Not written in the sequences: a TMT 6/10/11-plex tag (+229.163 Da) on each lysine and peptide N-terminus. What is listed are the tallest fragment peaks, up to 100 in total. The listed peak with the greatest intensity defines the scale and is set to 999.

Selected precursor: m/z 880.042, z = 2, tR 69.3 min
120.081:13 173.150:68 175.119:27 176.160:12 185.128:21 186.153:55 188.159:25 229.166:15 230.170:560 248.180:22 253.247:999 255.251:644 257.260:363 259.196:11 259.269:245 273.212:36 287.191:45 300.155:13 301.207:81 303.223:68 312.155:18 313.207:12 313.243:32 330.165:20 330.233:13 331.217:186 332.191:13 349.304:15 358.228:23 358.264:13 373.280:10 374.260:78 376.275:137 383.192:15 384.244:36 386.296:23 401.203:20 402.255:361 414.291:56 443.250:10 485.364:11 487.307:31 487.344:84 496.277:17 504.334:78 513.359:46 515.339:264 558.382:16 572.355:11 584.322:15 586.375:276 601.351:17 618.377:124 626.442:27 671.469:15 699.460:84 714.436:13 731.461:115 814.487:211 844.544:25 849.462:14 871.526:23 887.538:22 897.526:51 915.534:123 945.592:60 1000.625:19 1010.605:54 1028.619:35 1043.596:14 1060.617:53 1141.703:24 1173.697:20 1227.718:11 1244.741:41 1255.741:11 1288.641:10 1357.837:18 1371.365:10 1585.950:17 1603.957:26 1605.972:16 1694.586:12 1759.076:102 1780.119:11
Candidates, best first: {"TAIAIDTILNQK": 0.99}
Modifications: only the fixed ones | Elemental formula: C73[13C]8H141N17[15N]2O23 | Theoretical neutral mass: 1758.0657 Da | Backbone bonds with an ion: 11 of 11 | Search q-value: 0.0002 | Observed mass: 1758.069 Da | Residues whose order the peaks leave open: none
Matched peaks: 376.275 -> y1 +K, 504.334 -> y2 +Q, 618.377 -> y3 +N, 731.461 -> y4 +L, 844.544 -> y5 +I, 945.592 -> y6 +T, 1060.617 -> y7 +D, 1173.697 -> y8 +I, 1244.741 -> y9 +A, 331.217 -> b1 +T, 402.255 -> b2 +A, 515.339 -> b3 +I, 586.375 -> b4 +A, 699.460 -> b5 +I, 814.487 -> b6 +D, 915.534 -> b7 +T, 1028.619 -> b8 +I, 1141.703 -> b9 +L, 1255.741 -> b10 +N, 358.264 -> y1-H2O, 487.307 -> y2-NH3, 601.351 -> y3-NH3, 714.436 -> y4-NH3, 1043.596 -> y7-NH3, 1227.718 -> y9-NH3, 384.244 -> b2-H2O, 897.526 -> b7-H2O, 1010.605 -> b8-H2O, 303.223 -> a1, 374.260 -> a2, 487.344 -> a3, 558.382 -> a4, 671.469 -> a5, 887.538 -> a7, 1000.625 -> a8, 871.526 -> precursor-NH3++, 1759.076 -> precursor, 185.128 -> int(AI), 300.155 -> int(AID), 312.155 -> int(IDT-H2O), 330.165 -> int(IDT), 401.203 -> int(AIDT), 443.250 -> int(IDTI), 230.170 -> whole tag

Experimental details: This one is from Lathyrus oleraceus subsp. oleraceus. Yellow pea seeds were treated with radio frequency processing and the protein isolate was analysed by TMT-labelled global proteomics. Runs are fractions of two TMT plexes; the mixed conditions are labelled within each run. Recorded for this sample: material: seed protein isolate. Proteins were proteolysed with trypsin. Instrument for these spectra: Q Exactive.